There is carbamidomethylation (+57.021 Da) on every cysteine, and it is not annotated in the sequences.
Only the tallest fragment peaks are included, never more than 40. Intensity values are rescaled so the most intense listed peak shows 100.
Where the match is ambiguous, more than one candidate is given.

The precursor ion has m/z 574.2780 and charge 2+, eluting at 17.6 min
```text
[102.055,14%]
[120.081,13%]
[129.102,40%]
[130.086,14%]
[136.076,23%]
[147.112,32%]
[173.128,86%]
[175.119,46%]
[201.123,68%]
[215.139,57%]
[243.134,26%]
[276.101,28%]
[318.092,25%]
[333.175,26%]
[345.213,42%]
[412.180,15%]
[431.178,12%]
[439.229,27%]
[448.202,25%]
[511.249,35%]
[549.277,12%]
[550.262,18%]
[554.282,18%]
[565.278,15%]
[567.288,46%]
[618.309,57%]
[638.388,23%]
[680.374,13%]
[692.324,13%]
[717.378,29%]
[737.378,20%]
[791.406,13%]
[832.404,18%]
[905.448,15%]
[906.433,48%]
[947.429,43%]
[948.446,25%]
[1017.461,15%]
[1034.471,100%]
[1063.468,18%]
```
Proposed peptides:
1. ISDDVGLDADK: confident, 99%
Modified residues: none
Precursor error: +0.9 ppm
Cleavage: one end was not made by the enzyme
Marked peaks: 147.112: y1+, 333.175: y3+, 448.202: y4+, 618.309: y6+, 717.378: y7+, 832.404: y8+, 947.429: y9+, 1034.471: y10+, 201.123: b2+, 431.178: b4+, 129.102: y1-H2O+, 130.086: y1-NH3+, 173.128: a2+, 565.278: precursor-H2O++, 318.092: SDD internal

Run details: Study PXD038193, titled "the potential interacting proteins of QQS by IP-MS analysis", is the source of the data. Sampled organism(s): Arabidopsis thaliana. Sample details: material: anthers; time: flower stage 12-15; genotype: QQS overexpression (35S:QQS-Flag); extract: anti-FLAG immunoprecipitation. The sample was digested using trypsin. Which instrument and fragmentation? LTQ and HCD.